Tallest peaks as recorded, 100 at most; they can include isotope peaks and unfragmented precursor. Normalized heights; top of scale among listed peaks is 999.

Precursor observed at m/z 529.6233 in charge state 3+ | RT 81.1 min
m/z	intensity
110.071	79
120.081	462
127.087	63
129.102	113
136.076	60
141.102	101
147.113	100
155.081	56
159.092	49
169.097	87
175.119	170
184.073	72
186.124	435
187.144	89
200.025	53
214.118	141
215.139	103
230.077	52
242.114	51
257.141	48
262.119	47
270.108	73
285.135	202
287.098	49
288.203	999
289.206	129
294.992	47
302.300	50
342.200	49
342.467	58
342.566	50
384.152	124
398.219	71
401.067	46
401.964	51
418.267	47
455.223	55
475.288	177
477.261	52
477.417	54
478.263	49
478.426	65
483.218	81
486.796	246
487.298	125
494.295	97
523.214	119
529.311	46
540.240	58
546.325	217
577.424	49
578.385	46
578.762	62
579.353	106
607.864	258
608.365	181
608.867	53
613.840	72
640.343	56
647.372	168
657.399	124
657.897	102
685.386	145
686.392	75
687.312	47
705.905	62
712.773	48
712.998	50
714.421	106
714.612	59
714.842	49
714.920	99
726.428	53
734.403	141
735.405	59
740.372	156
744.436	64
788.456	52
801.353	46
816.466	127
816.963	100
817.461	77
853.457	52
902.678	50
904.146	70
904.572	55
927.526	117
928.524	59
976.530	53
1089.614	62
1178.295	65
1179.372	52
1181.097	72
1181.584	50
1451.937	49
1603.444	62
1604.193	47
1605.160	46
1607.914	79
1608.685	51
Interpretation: NVFHLELSTAGTGLK
Estimated confidence: 0.99
Molecular formula: C71H115N19O22; Precursor mass error: +1.0 ppm; Bond coverage: 11 of 14; Protein: assimilatory sulfite reductase (NADPH) (A0A0F7SGE2); Species: Phaffia rhodozyma; Neutral mass: 1585.848 Da; Stretches of unproven order: N1-V2, T12-L14
Peak assignments: 147.11 y1, 418.27 y4, 475.29 y5, 546.33 y6, 647.37 y7, 734.40 y8, 976.53 y10, 1089.61 y11, 613.84 y12^2, 214.12 b2, 740.37 b6, 853.46 b7, 129.10 y1-18, 186.12 a2, 398.22 internal FHL, 110.07 immonium H, 120.08 immonium F, 735.41 y8 M+1

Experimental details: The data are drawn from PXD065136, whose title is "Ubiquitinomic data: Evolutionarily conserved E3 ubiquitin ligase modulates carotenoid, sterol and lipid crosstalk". Organism of origin: Phaffia rhodozyma. Sample conditions: strain: CBS 6938; material: cells; time: 12 h culture; extract: K-ε-GG ubiquitin remnant peptide enrichment. The proteins had been digested by trypsin. Precursors were fragmented using HCD; instrument: Q Exactive HF-X.